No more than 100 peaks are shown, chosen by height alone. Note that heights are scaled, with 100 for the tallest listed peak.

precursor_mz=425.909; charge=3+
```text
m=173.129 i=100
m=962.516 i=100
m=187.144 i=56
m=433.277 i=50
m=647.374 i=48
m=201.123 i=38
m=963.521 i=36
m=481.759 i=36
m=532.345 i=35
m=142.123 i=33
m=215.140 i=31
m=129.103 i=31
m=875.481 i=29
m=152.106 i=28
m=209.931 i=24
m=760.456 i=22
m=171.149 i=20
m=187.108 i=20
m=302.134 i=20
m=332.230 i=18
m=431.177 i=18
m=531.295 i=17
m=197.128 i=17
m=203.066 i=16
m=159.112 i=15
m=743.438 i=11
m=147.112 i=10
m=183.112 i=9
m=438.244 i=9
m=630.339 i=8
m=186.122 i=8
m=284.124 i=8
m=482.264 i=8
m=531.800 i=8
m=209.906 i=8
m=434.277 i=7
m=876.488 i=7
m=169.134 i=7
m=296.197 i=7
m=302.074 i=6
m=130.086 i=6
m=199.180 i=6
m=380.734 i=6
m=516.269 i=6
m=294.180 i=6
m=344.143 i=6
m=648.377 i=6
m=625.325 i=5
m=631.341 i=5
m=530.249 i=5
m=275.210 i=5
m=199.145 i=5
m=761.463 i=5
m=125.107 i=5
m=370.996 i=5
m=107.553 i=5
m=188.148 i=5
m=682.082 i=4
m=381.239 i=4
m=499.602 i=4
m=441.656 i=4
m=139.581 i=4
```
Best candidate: LTVSDLDVTGKK (99%)
Mods: none
Intensity explained: 83%
Species: Liquorilactobacillus hordei
Residues the ladder does not order: L1-T2
Fragment annotation:
  129.103 y1-H2O
  130.086 y1-NH3
  147.112 y1
  159.112 internal-VS-CO
  173.129 internal-TV-CO
  183.112 internal-TV-H2O
  186.122 internal-GK
  187.108 internal-VS
  187.144 a2
  188.148 a2 isotope
  197.128 b2-H2O
  201.123 internal-TV
  203.066 internal-SD
  215.140 b2
  275.210 y2
  284.124 internal-VSD-H2O
  296.197 b3-H2O
  302.134 internal-VSD
  332.230 y3
  344.143 internal-DLD
  380.734 y7^2
  381.239 y7^2 isotope
  431.177 internal-SDLD
  433.277 y4
  434.277 y4 isotope
  438.244 y8^2
  481.759 y9^2
  482.264 y9^2 isotope
  516.269 b5
  531.295 y10^2
  531.800 y10^2 isotope
  532.345 y5
  630.339 y6-NH3
  631.341 y6-NH3 isotope
  647.374 y6
  648.377 y6 isotope
  743.438 y7-NH3
  760.456 y7
  761.463 y7 isotope
  875.481 y8
  876.488 y8 isotope
  962.516 y9
  963.521 y9 isotope

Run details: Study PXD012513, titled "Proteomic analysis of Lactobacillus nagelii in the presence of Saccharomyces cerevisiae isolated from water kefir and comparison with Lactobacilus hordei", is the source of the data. Sample details: organism: Liquorilactobacillus hordei; strain: TMW 1.1822; material: whole culture cells; treatment: none (single culture); time: 10 hour; medium: water kefir medium. The digestion used trypsin. The instrument in this experiment was Q Exactive HF; ions were fragmented by HCD.